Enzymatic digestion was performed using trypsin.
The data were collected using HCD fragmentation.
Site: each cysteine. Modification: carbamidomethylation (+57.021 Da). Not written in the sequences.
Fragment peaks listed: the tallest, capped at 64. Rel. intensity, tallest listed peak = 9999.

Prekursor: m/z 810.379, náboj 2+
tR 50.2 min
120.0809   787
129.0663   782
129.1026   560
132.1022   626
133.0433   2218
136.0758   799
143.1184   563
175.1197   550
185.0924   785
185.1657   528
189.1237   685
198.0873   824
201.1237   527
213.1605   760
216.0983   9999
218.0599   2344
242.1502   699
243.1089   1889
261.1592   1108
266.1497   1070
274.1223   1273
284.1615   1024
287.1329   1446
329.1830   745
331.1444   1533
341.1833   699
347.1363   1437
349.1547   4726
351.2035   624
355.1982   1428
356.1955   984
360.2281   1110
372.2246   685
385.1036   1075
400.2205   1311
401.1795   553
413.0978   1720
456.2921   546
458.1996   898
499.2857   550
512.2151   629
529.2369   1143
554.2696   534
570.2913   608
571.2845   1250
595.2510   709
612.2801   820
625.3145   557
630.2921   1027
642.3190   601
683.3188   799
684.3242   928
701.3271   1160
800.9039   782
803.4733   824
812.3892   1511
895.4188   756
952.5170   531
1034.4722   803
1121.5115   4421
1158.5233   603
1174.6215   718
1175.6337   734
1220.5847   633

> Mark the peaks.
y1: 132.1022
y2: 189.1237
y3: 349.1547
b2: 216.0983
b3: 347.1363
b6: 630.2921
b7: 701.3271
b11: 1158.5233
y3-H2O: 331.1444
b2-H2O: 198.0873
b6-H2O: 612.2801
b7-H2O: 683.3188
int PSV-H2O: 266.1497
int PSV: 284.1615
int ASQ: 287.1329
int PSVA: 355.1982
int NQL: 356.1955
int ASQN: 401.1795
int SQNQ: 458.1996
int PSVASQ: 570.2913
immonium C(cam): 133.0433

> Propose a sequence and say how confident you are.
TNMPSVASQNQLCGL
Probability correct: 99%

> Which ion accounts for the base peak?
Identity of m/z 216.0983: b2 - the first 2 residues (TN), charge 1+.